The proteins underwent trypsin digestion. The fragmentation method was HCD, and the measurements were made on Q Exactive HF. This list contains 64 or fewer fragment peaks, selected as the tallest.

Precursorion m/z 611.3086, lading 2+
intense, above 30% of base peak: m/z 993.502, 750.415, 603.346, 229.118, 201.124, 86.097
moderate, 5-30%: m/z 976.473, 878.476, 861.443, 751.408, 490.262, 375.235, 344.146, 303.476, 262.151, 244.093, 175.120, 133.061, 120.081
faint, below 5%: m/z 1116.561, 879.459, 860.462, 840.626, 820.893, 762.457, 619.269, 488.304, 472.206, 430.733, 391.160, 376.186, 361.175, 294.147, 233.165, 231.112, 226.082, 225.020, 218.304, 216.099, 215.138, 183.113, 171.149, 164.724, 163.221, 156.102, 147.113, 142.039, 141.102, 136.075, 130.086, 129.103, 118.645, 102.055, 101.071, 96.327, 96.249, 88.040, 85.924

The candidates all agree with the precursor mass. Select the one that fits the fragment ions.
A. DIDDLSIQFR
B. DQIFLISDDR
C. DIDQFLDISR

C - DIDQFLDISR. The number of matched b and y ions is 5 for A, 2 for B and 12 for C.

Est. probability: 0.99
Fragment annotation: {"201.124": "a2", "993.502": "y8", "750.415": "y6", "603.346": "y5", "86.097": "immonium L/I", "229.118": "b2", "490.262": "y4", "878.476": "y7", "375.235": "y3", "120.081": "immonium F", "244.093": "int(DQ)", "861.443": "y7-NH3", "175.120": "y1", "262.151": "y2", "344.146": "b3", "976.473": "y8-NH3", "860.462": "y7-H2O", "101.071": "immonium Q", "88.040": "a1", "619.269": "b5", "391.160": "int(DQF)", "472.206": "b4", "376.186": "int(FLD)", "216.099": "int(DQ-CO)", "430.733": "y7-H2O++"}